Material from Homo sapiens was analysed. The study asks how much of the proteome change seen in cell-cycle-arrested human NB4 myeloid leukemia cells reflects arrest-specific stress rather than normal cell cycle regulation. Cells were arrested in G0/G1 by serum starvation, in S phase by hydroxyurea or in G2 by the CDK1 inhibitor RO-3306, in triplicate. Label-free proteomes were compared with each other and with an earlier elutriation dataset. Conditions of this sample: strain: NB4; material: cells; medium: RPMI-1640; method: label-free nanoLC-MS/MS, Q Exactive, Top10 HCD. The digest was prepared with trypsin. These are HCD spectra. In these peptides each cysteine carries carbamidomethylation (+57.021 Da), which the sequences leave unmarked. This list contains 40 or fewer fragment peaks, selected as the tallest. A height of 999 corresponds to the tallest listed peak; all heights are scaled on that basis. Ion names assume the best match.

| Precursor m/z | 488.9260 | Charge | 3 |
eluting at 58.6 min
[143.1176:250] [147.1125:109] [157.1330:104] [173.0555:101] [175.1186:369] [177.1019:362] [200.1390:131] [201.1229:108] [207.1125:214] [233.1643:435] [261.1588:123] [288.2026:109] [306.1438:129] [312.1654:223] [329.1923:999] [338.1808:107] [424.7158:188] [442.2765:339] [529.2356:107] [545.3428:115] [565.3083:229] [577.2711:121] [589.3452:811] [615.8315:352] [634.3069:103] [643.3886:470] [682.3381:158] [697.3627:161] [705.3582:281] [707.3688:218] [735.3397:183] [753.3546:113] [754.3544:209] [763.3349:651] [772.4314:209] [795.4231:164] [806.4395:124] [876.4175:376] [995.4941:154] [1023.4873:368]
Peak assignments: {"175.1186": "y1", "329.1923": "y3", "442.2765": "y4", "589.3452": "y5", "615.8315": "y10^2", "697.3627": "y11^2", "763.3349": "b6", "876.4175": "b7", "1023.4873": "b8", "312.1654": "y3-17", "207.1125": "a2", "735.3397": "a6", "995.4941": "a8", "233.1643": "int. LF-28", "261.1588": "int. LF", "529.2356": "int. ERNE"}
Suggested sequence: AYERNELFLPGR
Reliability: 99%
Chemical formula: C66H101N19O19
Calculated monoisotopic mass: 1463.7521 Da
Error: +2.8 ppm
Cleavages seen: 7 of 11
Residues the ladder does not order: E3-E6, P10-G11